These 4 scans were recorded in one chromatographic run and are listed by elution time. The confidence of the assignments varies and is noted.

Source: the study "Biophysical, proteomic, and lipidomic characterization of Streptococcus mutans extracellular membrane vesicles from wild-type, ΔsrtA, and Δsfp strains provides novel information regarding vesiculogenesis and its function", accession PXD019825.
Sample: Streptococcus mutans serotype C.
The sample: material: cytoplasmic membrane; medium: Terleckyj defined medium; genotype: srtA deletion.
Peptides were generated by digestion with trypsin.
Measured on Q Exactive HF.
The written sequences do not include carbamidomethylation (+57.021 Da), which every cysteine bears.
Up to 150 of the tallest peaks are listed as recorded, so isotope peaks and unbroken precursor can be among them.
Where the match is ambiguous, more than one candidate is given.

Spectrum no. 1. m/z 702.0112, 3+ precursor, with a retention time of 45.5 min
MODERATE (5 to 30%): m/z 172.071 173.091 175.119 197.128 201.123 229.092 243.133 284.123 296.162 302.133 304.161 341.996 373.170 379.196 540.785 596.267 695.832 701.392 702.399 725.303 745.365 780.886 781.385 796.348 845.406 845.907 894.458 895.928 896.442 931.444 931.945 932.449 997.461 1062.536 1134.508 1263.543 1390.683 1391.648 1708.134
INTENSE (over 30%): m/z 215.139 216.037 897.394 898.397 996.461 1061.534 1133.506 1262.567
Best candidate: EIATEAVKEHVTAEYEER (confident, 99%)
Protein's organism: Streptococcus mutans | Residues the ladder does not order: E1-I2, Y15-E16
Assigned peaks: a2 at 215.14 | y7 at 897.39 | y9 at 1133.51 | y8 at 996.46 | y7 13C at 898.40 | y10 at 1262.57 | y2 at 304.16 | y16++ 13C at 931.95 | y16++ at 931.44 | y11++ at 695.83 | y6 at 796.35 | y15++ at 895.93 | y13++ at 780.89 | b2 at 243.13 | y14++ at 845.41 | y4 at 596.27 | int(ATE) at 302.13 | int(ATEA) at 373.17 | y1 at 175.12 | y13++ 13C at 781.39 | y9 13C at 1134.51 | y12++ at 745.37 | int(AT) at 173.09 | y8 13C at 997.46 | y5 at 725.30 | b3-H2O at 296.16 | int(ATE-H2O) at 284.12 | y16++ 13C2 at 932.45 | y14++ 13C at 845.91 | int(VT) at 201.12

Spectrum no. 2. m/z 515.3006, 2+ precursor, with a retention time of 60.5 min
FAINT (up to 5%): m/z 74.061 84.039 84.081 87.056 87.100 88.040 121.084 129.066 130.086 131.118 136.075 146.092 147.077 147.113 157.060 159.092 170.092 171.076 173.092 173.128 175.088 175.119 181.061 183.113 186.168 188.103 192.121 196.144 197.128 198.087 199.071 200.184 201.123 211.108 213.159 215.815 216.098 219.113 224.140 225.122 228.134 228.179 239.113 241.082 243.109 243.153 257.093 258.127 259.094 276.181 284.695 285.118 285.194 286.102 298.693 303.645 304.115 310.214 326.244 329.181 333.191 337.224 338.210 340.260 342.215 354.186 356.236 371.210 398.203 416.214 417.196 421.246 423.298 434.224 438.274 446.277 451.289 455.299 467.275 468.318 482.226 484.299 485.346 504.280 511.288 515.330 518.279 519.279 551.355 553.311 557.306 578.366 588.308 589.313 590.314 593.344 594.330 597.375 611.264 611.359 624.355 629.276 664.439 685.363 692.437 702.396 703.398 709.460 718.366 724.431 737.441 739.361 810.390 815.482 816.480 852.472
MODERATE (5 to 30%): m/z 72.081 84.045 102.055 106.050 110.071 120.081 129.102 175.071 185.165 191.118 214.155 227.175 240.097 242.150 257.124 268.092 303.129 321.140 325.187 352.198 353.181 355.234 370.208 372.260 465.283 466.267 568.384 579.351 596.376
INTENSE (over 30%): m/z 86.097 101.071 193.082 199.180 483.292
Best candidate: IIQQIIQSS (confident, 99%)
Protein's organism: Streptococcus mutans | Residues the ladder does not order: none
Assigned peaks: immonium L/I at 86.10 | b4 at 483.29 | a2 at 199.18 | immonium Q at 101.07 | y2 at 193.08 | int(IQ) at 242.15 | y1 at 106.05 | b3 at 355.23 | b5 at 596.38 | int(QQ) at 257.12 | immonium Q-NH3 at 84.05 | int(IQQ) at 370.21 | y3-H2O at 303.13 | y2-H2O at 175.07 | b2 at 227.18 | b4-NH3 at 466.27 | b4-H2O at 465.28 | b5-NH3 at 579.35 | int(IQ-CO) at 214.16 | y3 at 321.14 | a5 at 568.38 | b4 13C at 484.30 | int(QS) at 216.10 | b5 13C at 597.38 | immonium L/I 13C at 87.10 | int(QS-H2O) at 198.09 | y1-H2O at 88.04 | b6 at 709.46 | a2 13C at 200.18 | a4 at 455.30 | b5-H2O at 578.37 | int(IQS) at 329.18 | y4-H2O at 416.21 | b3-NH3 at 338.21 | b3 13C at 356.24 | y3-NH3 at 304.12 | b3-H2O at 337.22 | y4 at 434.22 | int(IQ) 13C at 243.15 | int(QQ) 13C at 258.13 | int(IQQ) 13C at 371.21 | b2 13C at 228.18 | int(QS-CO) at 188.10 | b6-NH3 at 692.44 | y4-NH3 at 417.20

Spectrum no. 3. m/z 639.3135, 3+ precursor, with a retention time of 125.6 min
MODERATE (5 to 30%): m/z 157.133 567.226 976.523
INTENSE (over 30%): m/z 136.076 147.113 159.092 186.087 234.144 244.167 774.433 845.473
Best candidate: LSWQDYFMANAELISK (probable, 90%)
Protein's organism: Streptococcus mutans | Residues the ladder does not order: L1-F7, N10-I14
Assigned peaks: immonium Y at 136.08 | immonium W at 159.09 | y8 at 845.47 | int(AN) at 186.09 | y7 at 774.43 | y1 at 147.11 | y2 at 234.14 | y9 at 976.52

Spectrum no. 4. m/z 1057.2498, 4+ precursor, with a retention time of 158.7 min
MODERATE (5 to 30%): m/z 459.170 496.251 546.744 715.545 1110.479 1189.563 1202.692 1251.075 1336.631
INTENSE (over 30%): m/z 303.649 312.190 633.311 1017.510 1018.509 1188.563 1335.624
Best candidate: MIYFDNAATTPLTSTVINAMTDTMTSVFGNPSSIHTYGR (possible, 60%)
Assigned peaks: y9 at 1017.51 | y11 at 1188.56 | y9 13C at 1018.51 | y5 at 633.31 | int(TPL) at 312.19 | y11 13C at 1189.56 | b10-H2O at 1110.48 | y4 at 496.25